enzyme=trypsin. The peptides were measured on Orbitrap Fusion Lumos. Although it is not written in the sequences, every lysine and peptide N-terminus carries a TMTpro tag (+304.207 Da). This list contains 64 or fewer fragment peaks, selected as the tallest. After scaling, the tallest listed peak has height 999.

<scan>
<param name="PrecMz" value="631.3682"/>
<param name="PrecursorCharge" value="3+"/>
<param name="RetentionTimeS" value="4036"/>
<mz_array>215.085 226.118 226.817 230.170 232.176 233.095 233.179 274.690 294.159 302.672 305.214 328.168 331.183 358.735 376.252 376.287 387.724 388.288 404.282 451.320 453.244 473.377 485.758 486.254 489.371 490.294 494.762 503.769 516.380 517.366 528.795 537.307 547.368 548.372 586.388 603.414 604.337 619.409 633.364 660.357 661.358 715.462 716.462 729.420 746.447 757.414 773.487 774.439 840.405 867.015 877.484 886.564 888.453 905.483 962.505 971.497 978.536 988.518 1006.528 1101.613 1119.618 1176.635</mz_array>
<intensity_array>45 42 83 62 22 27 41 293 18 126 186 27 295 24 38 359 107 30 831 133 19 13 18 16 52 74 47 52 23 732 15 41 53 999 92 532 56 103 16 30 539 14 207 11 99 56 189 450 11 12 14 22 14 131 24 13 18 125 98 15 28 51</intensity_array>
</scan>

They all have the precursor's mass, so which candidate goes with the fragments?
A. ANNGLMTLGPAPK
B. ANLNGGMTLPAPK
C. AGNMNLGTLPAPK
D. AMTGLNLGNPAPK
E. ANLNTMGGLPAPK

A (ANNGLMTLGPAPK).

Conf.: 99%
Peak assignments:
- internal MT-H2O, 215.085
- internal GPA, 226.118
- internal MT, 233.095
- y2(2+), 274.690
- cleaved tag, 305.214
- y4(2+), 358.735
- b1, 376.252
- y1, 451.320
- b2, 490.294
- y2, 548.372
- b3, 604.337
- y3, 619.409
- a4, 633.364
- b4, 661.358
- y4, 716.462
- a5, 746.447
- b5-NH3, 757.414
- y5, 773.487
- b5, 774.439
- a6, 877.484
- y6, 886.564
- b6-NH3, 888.453
- b6, 905.483
- a7, 978.536
- b7-H2O, 988.518
- b7, 1006.528
- b8-H2O, 1101.613
- b8, 1119.618
- b9, 1176.635